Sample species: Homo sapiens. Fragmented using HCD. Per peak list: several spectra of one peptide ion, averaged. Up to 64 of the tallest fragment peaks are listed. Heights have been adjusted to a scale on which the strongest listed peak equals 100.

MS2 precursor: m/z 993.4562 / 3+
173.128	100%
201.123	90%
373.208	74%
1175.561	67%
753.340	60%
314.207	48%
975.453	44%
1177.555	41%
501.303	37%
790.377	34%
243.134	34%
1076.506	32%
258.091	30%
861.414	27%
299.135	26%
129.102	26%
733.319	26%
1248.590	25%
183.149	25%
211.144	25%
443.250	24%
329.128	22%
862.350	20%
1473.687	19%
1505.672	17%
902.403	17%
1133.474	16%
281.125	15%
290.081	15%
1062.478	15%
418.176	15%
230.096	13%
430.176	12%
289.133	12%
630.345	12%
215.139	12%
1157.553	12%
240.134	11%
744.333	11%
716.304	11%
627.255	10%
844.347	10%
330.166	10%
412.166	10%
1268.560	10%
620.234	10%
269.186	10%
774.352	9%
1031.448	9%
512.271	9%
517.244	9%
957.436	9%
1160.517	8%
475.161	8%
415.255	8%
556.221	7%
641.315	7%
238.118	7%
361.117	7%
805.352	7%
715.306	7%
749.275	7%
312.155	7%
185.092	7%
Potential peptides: {"SLLESEDC(+57.02)KLPSNPC(+57.02)ATTNAC(+57.02)EKPIGS": 0.99}
Modifications: carbamidomethylation on C8, carbamidomethylation on C15 and carbamidomethylation on C21
Formula: C121H200N34O47S3
Matched intensity: 86%
Bonds covered: 17 of 26
Species: Homo sapiens
Order not fixed by the main ion series: S1-L2, S5-E6, C8-K9, P11-N13, P14-C15, P24-S27
Annotation: 373.208: y4; 501.303: y5 +K; 630.345: y6 +E; 790.377: y7 +C(+57.02); 861.414: y8 +A; 975.453: y9 +N; 1076.506: y10 +T; 1177.555: y11 +T; 1248.590: y12 +A; 1505.672: y14 +PC(+57.02); 753.340: y14++; 902.403: y17++ +PSN; 1160.517: y21++; 1268.560: y23++ +SE; 201.123: b2 +SL; 314.207: b3 +L; 443.250: b4 +E; 774.352: b7 +SED; 1062.478: b9 +C(+57.02)K; 1175.561: b10 +L; 1473.687: b13 +PSN; 744.333: y14-H2O++; 512.271: b5-H2O; 641.315: b6-H2O; 1157.553: b10-H2O; 173.128: a2; 415.255: a4; 183.149: internal LP-CO; 185.092: internal PS; 211.144: internal LP; 215.139: internal LE-CO; 230.096: internal PC(+57.02)-CO; 243.134: internal LE; 258.091: internal PC(+57.02); 281.125: internal PSN-H2O; 289.133: internal C(+57.02)K; 290.081: internal C(+57.02)E; 299.135: internal PSN; 312.155: internal LES-H2O; 329.128: internal PC(+57.02)A; 330.166: internal LES; 361.117: internal AC(+57.02)E; 418.176: internal C(+57.02)EK; 430.176: internal PC(+57.02)AT; 475.161: internal NAC(+57.02)E; 517.244: internal DC(+57.02)KL; 556.221: internal PSNPC(+57.02); 627.255: internal PSNPC(+57.02)A